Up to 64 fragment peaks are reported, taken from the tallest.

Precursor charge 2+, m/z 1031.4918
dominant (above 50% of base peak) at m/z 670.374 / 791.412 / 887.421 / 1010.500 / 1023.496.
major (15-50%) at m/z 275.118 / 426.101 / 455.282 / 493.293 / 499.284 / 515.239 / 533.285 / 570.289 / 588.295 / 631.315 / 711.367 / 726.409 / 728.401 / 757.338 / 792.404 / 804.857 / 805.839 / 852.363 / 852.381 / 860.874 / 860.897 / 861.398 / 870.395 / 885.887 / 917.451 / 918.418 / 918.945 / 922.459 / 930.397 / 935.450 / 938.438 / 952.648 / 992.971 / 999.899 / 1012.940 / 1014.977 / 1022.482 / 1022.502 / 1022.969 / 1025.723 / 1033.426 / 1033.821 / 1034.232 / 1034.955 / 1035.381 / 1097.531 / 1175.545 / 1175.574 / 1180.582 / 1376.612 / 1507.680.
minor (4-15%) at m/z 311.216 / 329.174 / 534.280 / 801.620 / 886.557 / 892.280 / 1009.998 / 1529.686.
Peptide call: unassigned

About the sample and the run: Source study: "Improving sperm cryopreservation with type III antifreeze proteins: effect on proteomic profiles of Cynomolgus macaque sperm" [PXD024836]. Experimental condition: organism: Macaca fascicularis; material: sperm. Proteolysis was carried out with trypsin. Data were collected on timsTOF Pro.